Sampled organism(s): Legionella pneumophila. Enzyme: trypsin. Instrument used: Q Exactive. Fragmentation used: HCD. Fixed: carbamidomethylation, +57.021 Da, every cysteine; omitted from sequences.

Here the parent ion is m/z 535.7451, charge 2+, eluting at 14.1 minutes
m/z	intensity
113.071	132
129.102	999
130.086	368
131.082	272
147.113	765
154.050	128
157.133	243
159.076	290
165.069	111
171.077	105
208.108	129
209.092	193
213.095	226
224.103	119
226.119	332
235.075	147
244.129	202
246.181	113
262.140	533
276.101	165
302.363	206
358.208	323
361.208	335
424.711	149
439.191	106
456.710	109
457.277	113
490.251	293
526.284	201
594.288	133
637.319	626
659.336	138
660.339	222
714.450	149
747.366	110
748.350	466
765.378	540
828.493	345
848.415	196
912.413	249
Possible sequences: {"ASM[Oxidation]QFEVDK": "99%"}
Elemental formula: C45H71N11O17S; Monoisotopic mass: 1069.4750 Da; From protein: D-alanyl-D-alanine carboxypeptidase (dacB, A0A128MI71); Organism: Legionella pneumophila; Neutral mass: 1069.476 Da; Order not fixed by the main ion series: A1-S2
Fragment ions: 147.113 (y1 +K), 262.140 (y2 +D), 361.208 (y3 +V), 490.251 (y4 +E), 637.319 (y5 +F), 765.378 (y6 +Q), 912.413 (y7 +M[Oxidation]), 456.710 (y7²⁺), 159.076 (b2 +AS), 129.102 (y1-H2O), 130.086 (y1-NH3), 244.129 (y2-H2O), 747.366 (y6-H2O), 748.350 (y6-NH3), 848.415 (y7-CH4SO), 424.711 (y7-CH4SO²⁺), 131.082 (a2), 235.075 (internal SM[Oxidation]), 276.101 (internal M[Oxidation]Q)